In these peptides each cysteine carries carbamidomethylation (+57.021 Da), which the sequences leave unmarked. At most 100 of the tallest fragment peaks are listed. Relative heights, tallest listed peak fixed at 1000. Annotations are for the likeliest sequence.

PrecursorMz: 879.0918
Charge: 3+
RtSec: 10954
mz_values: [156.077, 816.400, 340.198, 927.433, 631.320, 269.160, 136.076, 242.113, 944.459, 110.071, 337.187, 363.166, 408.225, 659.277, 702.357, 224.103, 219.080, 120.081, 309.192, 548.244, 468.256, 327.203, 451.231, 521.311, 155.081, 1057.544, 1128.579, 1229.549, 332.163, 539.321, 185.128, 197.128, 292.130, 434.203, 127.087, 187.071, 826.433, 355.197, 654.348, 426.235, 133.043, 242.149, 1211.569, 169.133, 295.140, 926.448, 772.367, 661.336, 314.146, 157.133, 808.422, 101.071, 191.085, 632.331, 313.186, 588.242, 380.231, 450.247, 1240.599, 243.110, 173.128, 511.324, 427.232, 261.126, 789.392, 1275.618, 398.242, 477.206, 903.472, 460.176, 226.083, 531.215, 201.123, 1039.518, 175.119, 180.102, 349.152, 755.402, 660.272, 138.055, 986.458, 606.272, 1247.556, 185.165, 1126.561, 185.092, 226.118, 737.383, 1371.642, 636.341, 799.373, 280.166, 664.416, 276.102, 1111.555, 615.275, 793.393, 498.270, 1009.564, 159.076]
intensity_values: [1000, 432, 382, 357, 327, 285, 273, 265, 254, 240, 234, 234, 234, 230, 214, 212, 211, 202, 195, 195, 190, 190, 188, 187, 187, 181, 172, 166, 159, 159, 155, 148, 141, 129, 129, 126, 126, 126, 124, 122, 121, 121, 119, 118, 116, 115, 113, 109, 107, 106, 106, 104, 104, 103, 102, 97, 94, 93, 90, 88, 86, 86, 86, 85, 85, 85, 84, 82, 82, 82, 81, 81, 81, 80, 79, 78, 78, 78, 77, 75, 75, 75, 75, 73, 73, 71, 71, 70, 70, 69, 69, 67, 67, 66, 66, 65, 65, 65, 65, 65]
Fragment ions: {"156.077": "y1", "269.160": "y2", "340.198": "y3", "468.256": "y4", "631.320": "y5", "702.357": "y6", "816.400": "y7", "944.459": "y8", "1057.544": "y9", "1128.579": "y10", "1275.618": "y11", "155.081": "b2", "242.113": "b3", "355.197": "b4", "426.235": "b5", "539.321": "b6", "654.348": "b7", "826.433": "b9", "986.458": "b10", "1247.556": "b13", "450.247": "y4-18", "451.231": "y4-17", "226.118": "y4-17(2+)", "799.373": "y7-17", "927.433": "y8-17", "1111.555": "y10-17", "224.103": "b3-18", "337.187": "b4-18", "408.225": "b5-18", "521.311": "b6-18", "636.341": "b7-18", "737.383": "b8-18", "808.422": "b9-18", "1229.549": "b13-18", "127.087": "a2", "327.203": "a4", "398.242": "a5", "511.324": "a6", "157.133": "internal IA-28", "173.128": "internal SI-28", "185.092": "internal PS", "185.128": "internal IA", "191.085": "internal M[Oxidation]A-28", "201.123": "internal SI", "219.080": "internal M[Oxidation]A", "242.149": "internal LQ", "243.110": "internal QN", "261.126": "internal LM[Oxidation]", "292.130": "internal YQ", "313.186": "internal ALQ", "314.146": "internal QNA", "332.163": "internal LM[Oxidation]A", "349.152": "internal NAY", "363.166": "internal AYQ", "427.232": "internal ALQN", "434.203": "internal AYQA", "477.206": "internal QNAY", "101.071": "imm Q", "110.071": "imm H", "133.043": "imm C(cam)", "136.076": "imm Y"}
Peptide call: GPSIALDTACSSSLM[Oxidation]ALQNAYQAIH - almost certain
Molecular formula: C111H179N31O39S2

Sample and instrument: Sample: Homo sapiens. Experimental condition: material: breast tumour tissue (FFPE) spiked with super-SILAC mix. The experiment used HCD for fragmentation.